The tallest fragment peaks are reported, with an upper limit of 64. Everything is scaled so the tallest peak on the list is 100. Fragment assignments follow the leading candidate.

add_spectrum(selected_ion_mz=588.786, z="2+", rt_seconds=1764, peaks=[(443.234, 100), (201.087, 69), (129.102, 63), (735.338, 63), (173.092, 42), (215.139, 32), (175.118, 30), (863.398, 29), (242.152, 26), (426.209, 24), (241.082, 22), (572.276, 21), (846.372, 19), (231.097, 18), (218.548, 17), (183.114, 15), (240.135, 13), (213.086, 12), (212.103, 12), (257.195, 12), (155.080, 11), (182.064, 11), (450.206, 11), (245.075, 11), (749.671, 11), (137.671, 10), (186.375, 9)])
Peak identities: 175.118: y1 +R, 443.234: y4 +PNG, 572.276: y5 +E, 735.338: y6 +Y, 863.398: y7 +Q, 201.087: b2 +AE, 426.209: y4-NH3, 846.372: y7-NH3, 173.092: a2, 212.103: internal PN
Rank 1: AEIQYEPNGR [99%]
Calculated monoisotopic mass: 1175.5571 Da
Matched intensity: 57%
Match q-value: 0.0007
Observed mass: 1175.557 Da

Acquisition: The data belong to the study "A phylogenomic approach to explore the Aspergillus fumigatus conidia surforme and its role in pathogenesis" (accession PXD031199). Sample details: material: conidial surface peptides (trypsin shaving); medium: potato dextrose agar. The protease used was trypsin. The spectra were recorded on Q Exactive HF.